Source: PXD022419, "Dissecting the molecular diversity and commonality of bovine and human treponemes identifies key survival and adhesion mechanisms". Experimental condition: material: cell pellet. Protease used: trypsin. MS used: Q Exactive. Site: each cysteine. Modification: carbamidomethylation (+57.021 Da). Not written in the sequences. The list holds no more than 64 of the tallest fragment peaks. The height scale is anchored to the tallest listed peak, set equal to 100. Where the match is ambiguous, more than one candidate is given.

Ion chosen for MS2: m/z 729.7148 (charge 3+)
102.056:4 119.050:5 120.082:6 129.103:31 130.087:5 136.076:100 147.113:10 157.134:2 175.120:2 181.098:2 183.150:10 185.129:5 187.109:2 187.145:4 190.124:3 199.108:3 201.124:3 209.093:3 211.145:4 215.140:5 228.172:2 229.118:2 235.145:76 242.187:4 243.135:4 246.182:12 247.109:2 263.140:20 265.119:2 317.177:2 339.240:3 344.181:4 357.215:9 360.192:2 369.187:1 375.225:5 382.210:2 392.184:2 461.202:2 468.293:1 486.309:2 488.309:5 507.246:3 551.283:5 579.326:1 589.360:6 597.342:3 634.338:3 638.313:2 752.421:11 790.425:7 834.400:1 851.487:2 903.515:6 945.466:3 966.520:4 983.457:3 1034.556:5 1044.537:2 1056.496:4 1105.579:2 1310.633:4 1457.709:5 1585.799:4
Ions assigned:
147.113,y1 +K
246.182,y2 +V
375.225,y3 +E
488.309,y4 +I
589.360,y5 +T
752.421,y6 +Y
851.487,y7 +V
966.520,y8 +D
1310.633,y11 +NTE
1457.709,y12 +F
1585.799,y13 +K
263.140,b2 +YV
392.184,b3 +E
129.103,y1-H2O
130.087,y1-NH3
228.172,y2-H2O
357.215,y3-H2O
235.145,a2
183.150,int(PI-CO)
187.145,int(TI-CO)
201.124,int(VE-CO)
211.145,int(PI)
215.140,int(TI)
229.118,int(VE)
242.187,int(IK)
243.135,int(IE)
247.109,int(YT-H2O)
265.119,int(YT)
339.240,int(PIK)
344.181,int(TIE)
486.309,int(PIKF)
507.246,int(YTIE)
102.056,imm(E)
120.082,imm(F)
136.076,imm(Y)
Top hit: YVEPIKFNTEDVYTIEVK [confident]
Modified residues: none
Theoretical neutral mass: 2186.1147 Da
Mass error: +3.6 ppm
Share of listed intensity explained: 82%
Bonds covered: 13 of 17
Neutral mass: 2186.123 Da